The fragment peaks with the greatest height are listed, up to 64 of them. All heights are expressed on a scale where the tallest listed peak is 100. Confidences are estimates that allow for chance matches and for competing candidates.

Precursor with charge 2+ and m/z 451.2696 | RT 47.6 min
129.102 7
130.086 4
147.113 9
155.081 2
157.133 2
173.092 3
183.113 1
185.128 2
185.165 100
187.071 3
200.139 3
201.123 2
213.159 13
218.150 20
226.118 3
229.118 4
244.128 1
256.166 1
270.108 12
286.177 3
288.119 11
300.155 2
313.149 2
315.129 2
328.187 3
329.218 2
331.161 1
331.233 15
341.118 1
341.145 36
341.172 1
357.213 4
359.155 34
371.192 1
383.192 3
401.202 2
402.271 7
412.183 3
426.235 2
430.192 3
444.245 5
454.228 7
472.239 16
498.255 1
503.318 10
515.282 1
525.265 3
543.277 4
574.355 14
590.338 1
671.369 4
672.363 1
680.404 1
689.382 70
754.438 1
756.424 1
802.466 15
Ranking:
1. VIDATAIAK [99%]
Chemical formula: C40H72N10O13 | Theoretical neutral mass: 900.5280 Da | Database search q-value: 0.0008 | Stretches of unproven order: none
What each peak is: y1 147.113, y2 218.150, y3 331.233, y4 402.271, y5 503.318, y6 574.355, y7 689.382, y8 802.466, b2 213.159, b3 328.187, y1-18 129.102, y1-17 130.086, y2-18 200.139, y2-17 201.123, y7-18 671.369, a2 185.165, int(AT-18) 155.081, int(AI-28) 157.133, int(AT) 173.092, int(AI) 185.128, int(DA) 187.071, int(ATA-18) 226.118, int(ID) 229.118, int(ATA) 244.128, int(AIA) 256.166, int(DAT-18) 270.108, int(TAI) 286.177, int(DAT) 288.119, int(IDA) 300.155, int(ATAI) 357.213, int(DATA) 359.155, int(IDAT) 401.202

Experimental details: The sample derives from Marchantia polymorpha. Digest: trypsin. Which instrument and fragmentation? Orbitrap Exploris 480 and HCD.